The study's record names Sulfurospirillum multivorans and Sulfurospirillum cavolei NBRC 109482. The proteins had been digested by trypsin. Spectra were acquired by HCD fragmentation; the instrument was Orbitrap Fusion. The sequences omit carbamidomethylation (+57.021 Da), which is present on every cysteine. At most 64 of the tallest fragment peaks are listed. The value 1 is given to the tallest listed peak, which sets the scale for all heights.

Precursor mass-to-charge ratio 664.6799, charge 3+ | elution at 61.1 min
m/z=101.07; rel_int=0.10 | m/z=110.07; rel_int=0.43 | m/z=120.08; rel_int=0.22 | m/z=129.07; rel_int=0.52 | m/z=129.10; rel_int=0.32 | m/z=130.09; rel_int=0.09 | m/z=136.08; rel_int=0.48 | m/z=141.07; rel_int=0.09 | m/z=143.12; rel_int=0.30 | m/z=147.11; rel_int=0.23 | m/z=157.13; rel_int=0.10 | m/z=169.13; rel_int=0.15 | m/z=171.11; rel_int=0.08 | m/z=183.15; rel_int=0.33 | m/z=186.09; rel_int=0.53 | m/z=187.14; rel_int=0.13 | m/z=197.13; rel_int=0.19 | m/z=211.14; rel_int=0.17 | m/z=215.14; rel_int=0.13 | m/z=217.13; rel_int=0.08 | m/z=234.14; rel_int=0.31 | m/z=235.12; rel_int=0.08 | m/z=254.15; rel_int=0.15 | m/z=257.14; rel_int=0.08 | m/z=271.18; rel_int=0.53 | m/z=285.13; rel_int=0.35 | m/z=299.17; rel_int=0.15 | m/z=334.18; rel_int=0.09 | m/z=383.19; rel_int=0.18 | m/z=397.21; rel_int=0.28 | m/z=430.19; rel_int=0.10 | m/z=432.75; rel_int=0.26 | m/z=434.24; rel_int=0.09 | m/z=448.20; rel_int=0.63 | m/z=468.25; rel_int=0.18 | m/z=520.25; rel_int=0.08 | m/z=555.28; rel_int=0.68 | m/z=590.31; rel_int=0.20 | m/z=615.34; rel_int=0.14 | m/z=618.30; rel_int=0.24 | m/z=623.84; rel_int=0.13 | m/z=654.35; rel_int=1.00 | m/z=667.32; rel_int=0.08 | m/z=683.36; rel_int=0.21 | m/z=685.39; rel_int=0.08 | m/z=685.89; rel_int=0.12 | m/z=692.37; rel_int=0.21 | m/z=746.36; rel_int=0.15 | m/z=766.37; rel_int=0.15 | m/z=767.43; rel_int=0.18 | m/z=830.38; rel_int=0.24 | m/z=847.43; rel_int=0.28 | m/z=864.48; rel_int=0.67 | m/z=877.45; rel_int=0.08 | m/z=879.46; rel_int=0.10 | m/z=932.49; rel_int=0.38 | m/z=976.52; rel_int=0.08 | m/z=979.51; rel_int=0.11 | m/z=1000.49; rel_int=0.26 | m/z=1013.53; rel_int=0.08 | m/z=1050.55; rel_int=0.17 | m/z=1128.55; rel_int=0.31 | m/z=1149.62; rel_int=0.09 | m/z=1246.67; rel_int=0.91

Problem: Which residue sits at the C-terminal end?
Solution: Residue: lysine (K).

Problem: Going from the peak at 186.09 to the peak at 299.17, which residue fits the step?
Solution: The gap comes to 113.08. The residue that fits is leucine or isoleucine (L/I), residue mass 113.08.

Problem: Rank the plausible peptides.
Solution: GAGLYFHPVADPIVSAYSK
Est. probability: 99%

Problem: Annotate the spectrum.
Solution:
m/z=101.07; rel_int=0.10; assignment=a2 | m/z=110.07; rel_int=0.43; assignment=imm. H | m/z=120.08; rel_int=0.22; assignment=imm. F | m/z=129.07; rel_int=0.52; assignment=b2 | m/z=129.10; rel_int=0.32; assignment=y1-H2O | m/z=130.09; rel_int=0.09; assignment=y1-NH3 | m/z=136.08; rel_int=0.48; assignment=imm. Y | m/z=141.07; rel_int=0.09; assignment=? | m/z=143.12; rel_int=0.30; assignment=int GL-CO | m/z=147.11; rel_int=0.23; assignment=y1 | m/z=157.13; rel_int=0.10; assignment=? | m/z=169.13; rel_int=0.15; assignment=int PV-CO | m/z=171.11; rel_int=0.08; assignment=int GL | m/z=183.15; rel_int=0.33; assignment=int PI-CO | m/z=186.09; rel_int=0.53; assignment=b3 | m/z=187.14; rel_int=0.13; assignment=? | m/z=197.13; rel_int=0.19; assignment=int PV | m/z=211.14; rel_int=0.17; assignment=int PI | m/z=215.14; rel_int=0.13; assignment=? | m/z=217.13; rel_int=0.08; assignment=? | m/z=234.14; rel_int=0.31; assignment=y2 | m/z=235.12; rel_int=0.08; assignment=int HP | m/z=254.15; rel_int=0.15; assignment=? | m/z=257.14; rel_int=0.08; assignment=int FH-CO | m/z=271.18; rel_int=0.53; assignment=a4 | m/z=285.13; rel_int=0.35; assignment=int FH | m/z=299.17; rel_int=0.15; assignment=b4 | m/z=334.18; rel_int=0.09; assignment=int GLY | m/z=383.19; rel_int=0.18; assignment=int PVAD | m/z=397.21; rel_int=0.28; assignment=y3 | m/z=430.19; rel_int=0.10; assignment=? | m/z=432.75; rel_int=0.26; assignment=y8^2 | m/z=434.24; rel_int=0.09; assignment=? | m/z=448.20; rel_int=0.63; assignment=int YFH | m/z=468.25; rel_int=0.18; assignment=y4 | m/z=520.25; rel_int=0.08; assignment=? | m/z=555.28; rel_int=0.68; assignment=y5 | m/z=590.31; rel_int=0.20; assignment=? | m/z=615.34; rel_int=0.14; assignment=? | m/z=618.30; rel_int=0.24; assignment=? | m/z=623.84; rel_int=0.13; assignment=y12^2 | m/z=654.35; rel_int=1.00; assignment=y6 | m/z=667.32; rel_int=0.08; assignment=? | m/z=683.36; rel_int=0.21; assignment=y13-H2O^2 | m/z=685.39; rel_int=0.08; assignment=? | m/z=685.89; rel_int=0.12; assignment=? | m/z=692.37; rel_int=0.21; assignment=y13^2 | m/z=746.36; rel_int=0.15; assignment=b7 | m/z=766.37; rel_int=0.15; assignment=? | m/z=767.43; rel_int=0.18; assignment=y7 | m/z=830.38; rel_int=0.24; assignment=? | m/z=847.43; rel_int=0.28; assignment=y15^2 | m/z=864.48; rel_int=0.67; assignment=y8 | m/z=877.45; rel_int=0.08; assignment=? | m/z=879.46; rel_int=0.10; assignment=? | m/z=932.49; rel_int=0.38; assignment=y17^2 | m/z=976.52; rel_int=0.08; assignment=? | m/z=979.51; rel_int=0.11; assignment=y9 | m/z=1000.49; rel_int=0.26; assignment=? | m/z=1013.53; rel_int=0.08; assignment=b10 | m/z=1050.55; rel_int=0.17; assignment=y10 | m/z=1128.55; rel_int=0.31; assignment=b11 | m/z=1149.62; rel_int=0.09; assignment=y11 | m/z=1246.67; rel_int=0.91; assignment=y12

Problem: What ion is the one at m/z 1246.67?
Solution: The peak at m/z 1246.67 is assigned to y12, which represents the last 12 residues (PVADPIVSAYSK), charge 1+.

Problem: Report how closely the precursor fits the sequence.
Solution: Expected m/z 664.6790; deviation +1.3 ppm.

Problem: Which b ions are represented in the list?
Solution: b2, b3, b4, b7, b10 and b11.